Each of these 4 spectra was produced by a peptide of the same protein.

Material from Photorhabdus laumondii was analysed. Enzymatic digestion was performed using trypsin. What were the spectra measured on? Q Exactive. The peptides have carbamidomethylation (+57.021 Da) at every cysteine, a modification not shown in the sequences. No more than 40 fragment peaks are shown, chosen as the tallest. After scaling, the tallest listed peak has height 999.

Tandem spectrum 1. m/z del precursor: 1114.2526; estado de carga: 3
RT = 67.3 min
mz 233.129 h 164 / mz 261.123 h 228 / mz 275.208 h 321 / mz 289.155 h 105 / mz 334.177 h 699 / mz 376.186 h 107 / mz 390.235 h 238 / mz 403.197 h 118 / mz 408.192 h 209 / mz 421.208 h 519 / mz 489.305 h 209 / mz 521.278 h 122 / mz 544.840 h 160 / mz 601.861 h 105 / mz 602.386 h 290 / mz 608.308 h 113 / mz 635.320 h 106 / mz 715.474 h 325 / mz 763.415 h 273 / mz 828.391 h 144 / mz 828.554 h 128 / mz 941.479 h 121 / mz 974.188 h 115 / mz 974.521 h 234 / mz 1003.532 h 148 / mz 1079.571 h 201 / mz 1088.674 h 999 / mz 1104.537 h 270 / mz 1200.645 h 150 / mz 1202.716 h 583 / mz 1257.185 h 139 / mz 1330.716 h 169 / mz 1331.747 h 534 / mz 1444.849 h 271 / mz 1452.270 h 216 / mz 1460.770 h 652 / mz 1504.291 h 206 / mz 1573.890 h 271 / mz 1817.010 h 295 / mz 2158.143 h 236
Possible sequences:
- GYLSPYFINKPEN(+0.98)GSVELENPYILLVDKK - very likely
Fragment ions: 233.13 = int. PY-CO; 261.12 = int. PY; 275.21 = y2; 334.18 = b3; 390.24 = y3; 403.20 = b4-H2O; 408.19 = int. PYF; 421.21 = b4; 489.31 = y4; 521.28 = int. PYFI; 544.84 = y9(2+); 601.86 = y10(2+); 602.39 = y5; 635.32 = int. PYFIN; 715.47 = y6; 763.42 = int. PYFINK; 828.39 = b7; 828.55 = y7; 941.48 = b8; 1079.57 = y19(2+); 1088.67 = y9; 1200.65 = y21(2+); 1202.72 = y10; 1257.19 = y22(2+); 1330.72 = y23(2+); 1331.75 = y11; 1444.85 = y12; 1452.27 = y25-NH3(2+); 1460.77 = y25(2+); 1504.29 = y26(2+); 1573.89 = y13; 1817.01 = y16; 2158.14 = y19

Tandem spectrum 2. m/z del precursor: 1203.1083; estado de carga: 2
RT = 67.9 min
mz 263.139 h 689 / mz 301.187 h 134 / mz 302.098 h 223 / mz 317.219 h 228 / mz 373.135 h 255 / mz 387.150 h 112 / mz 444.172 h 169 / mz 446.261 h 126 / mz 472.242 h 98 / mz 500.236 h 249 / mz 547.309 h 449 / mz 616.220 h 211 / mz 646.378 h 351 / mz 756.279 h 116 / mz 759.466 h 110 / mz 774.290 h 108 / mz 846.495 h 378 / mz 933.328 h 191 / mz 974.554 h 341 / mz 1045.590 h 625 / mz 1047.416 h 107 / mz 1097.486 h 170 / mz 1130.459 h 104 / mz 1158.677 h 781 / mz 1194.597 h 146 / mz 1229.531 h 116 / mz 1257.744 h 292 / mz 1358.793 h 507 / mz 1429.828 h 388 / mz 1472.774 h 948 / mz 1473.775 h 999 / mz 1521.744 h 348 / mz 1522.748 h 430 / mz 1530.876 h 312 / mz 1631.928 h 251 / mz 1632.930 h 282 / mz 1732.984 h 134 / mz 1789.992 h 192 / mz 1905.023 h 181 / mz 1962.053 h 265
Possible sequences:
- AN(+0.98)DAAGDGTTTATVLAQSIVTEGLK - very likely
Fragment ions: 302.10 = b3; 317.22 = y3; 373.14 = b4; 444.17 = b5; 446.26 = y4; 547.31 = y5; 616.22 = b7; 646.38 = y6; 756.28 = b9-H2O; 759.47 = y7; 774.29 = b9; 846.50 = y8; 974.55 = y9; 1045.59 = y10; 1047.42 = b12; 1130.46 = b13-H2O; 1158.68 = y11; 1194.60 = precursor-NH3(2+); 1229.53 = b14-H2O; 1257.74 = y12; 1358.79 = y13; 1429.83 = y14; 1530.88 = y15; 1631.93 = y16; 1632.93 = y16+i; 1732.98 = y17; 1789.99 = y18; 1905.02 = y19; 1962.05 = y20

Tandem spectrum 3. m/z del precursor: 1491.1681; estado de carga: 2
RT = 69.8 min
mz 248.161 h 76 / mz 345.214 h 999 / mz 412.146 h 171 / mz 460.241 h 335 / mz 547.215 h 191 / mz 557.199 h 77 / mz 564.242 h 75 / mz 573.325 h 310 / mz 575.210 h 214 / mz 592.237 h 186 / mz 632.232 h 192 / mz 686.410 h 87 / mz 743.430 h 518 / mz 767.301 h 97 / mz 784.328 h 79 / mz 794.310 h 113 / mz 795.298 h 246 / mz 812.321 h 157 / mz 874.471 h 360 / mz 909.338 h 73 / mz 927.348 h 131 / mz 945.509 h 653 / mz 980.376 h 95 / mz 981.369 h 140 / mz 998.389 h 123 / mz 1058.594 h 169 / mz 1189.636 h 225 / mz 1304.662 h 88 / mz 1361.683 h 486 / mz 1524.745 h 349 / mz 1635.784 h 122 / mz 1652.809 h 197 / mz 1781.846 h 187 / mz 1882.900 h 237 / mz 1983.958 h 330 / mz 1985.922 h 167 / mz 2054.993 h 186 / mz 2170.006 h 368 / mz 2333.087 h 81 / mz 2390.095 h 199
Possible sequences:
- AGEGNYGYN(+0.98)ATTEQYGDMIAMGILDPTK - near certain
Fragment ions: 248.16 = y2; 345.21 = y3; 412.15 = b5-NH3; 460.24 = y4; 564.24 = a6; 573.33 = y5; 575.21 = b6-NH3; 592.24 = b6; 632.23 = b7-NH3; 686.41 = y6; 743.43 = y7; 784.33 = a8; 794.31 = b8-H2O; 795.30 = b8-NH3; 812.32 = b8; 874.47 = y8; 909.34 = b9-H2O; 927.35 = b9; 945.51 = y9; 980.38 = b10-H2O; 981.37 = b10-NH3; 998.39 = b10; 1058.59 = y10; 1189.64 = y11; 1304.66 = y12; 1361.68 = y13; 1524.75 = y14; 1635.78 = y15-NH3; 1652.81 = y15; 1781.85 = y16; 1882.90 = y17; 1983.96 = y18; 2054.99 = y19; 2170.01 = y20; 2333.09 = y21; 2390.10 = y22

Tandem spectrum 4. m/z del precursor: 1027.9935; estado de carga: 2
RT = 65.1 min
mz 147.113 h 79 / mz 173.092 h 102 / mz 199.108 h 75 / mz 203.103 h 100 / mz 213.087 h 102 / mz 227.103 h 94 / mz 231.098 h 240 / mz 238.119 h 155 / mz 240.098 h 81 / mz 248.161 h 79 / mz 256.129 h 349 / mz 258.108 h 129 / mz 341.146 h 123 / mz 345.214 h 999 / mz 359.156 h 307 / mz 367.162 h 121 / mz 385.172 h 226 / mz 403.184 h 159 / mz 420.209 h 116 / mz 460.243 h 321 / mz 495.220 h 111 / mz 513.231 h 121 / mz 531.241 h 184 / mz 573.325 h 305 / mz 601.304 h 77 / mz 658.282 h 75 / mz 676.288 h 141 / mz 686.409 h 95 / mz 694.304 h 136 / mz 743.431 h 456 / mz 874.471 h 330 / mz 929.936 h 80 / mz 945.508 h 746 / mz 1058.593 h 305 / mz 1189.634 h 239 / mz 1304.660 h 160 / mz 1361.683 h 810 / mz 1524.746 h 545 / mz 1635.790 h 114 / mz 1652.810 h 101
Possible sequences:
- ATTEQYGDMIAMGILDPTK - near certain
Fragment ions: 147.11 = y1; 173.09 = b2; 199.11 = int. PT; 203.10 = int. TT; 213.09 = int. DP; 231.10 = int. TE; 240.10 = int. EQ-H2O; 248.16 = y2; 256.13 = b3-H2O; 258.11 = int. EQ; 341.15 = int. TEQ-H2O; 345.21 = y3; 359.16 = int. TEQ; 385.17 = b4-H2O; 403.18 = b4; 460.24 = y4; 513.23 = b5-H2O; 531.24 = b5; 573.33 = y5; 676.29 = b6-H2O; 686.41 = y6; 694.30 = b6; 743.43 = y7; 874.47 = y8; 945.51 = y9; 1058.59 = y10; 1189.63 = y11; 1304.66 = y12; 1361.68 = y13; 1524.75 = y14; 1635.79 = y15-NH3; 1652.81 = y15

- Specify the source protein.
  Chaperonin GroEL (groEL, Q7MAZ7).

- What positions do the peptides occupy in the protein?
  ANDAAGDGTTTATVLAQSIVTEGLK (81-105), GYLSPYFINKPENGSVELENPYILLVDKK (198-226), AGEGNYGYNATTEQYGDMIAMGILDPTK (471-498), ATTEQYGDMIAMGILDPTK (480-498).

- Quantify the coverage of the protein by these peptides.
  82 of the 548 residues, or 15%.